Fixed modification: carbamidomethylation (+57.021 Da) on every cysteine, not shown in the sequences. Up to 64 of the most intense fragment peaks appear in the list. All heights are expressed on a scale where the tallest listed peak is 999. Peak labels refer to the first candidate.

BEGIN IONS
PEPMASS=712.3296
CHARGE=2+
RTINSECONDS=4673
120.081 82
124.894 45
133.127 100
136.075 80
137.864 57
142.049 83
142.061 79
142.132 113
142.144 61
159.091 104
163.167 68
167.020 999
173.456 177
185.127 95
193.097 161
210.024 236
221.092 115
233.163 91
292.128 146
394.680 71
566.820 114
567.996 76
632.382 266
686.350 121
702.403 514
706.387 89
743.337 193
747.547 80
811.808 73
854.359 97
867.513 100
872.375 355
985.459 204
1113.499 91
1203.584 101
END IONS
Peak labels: 185.127 y(1); 743.337 y(5); 872.375 y(6); 985.459 y(7); 221.092 b(2); 292.128 b(3); 854.359 y(6)-H2O; 193.097 a(2); 120.081 Imm-F; 136.075 Imm-Y
Peptide call: GYAFIEYEHER(+10)
Certainty: high, 99%
Lower-ranked matches: none found
Modified residues: a heavy SILAC label on R11; Formula: C59[13C]6H88N12[15N]4O20; Theoretical neutral mass: 1422.6443 Da; Precursor mass error: +0.2 ppm; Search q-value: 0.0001; From protein: U1 small nuclear ribonucleoprotein 70 kDa (SNRNP70, P08621); Location: 145-155; Species: Homo sapiens

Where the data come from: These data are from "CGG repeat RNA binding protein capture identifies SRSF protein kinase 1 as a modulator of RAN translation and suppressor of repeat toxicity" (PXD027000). Organism(s): Homo sapiens. Sample details: strain: HEK293T; material: cells; extract: FLAG pull-down of PP7-tagged RNA. Peptides were generated by digestion with trypsin. Peptides were fragmented with HCD and the spectra were recorded on Orbitrap Fusion.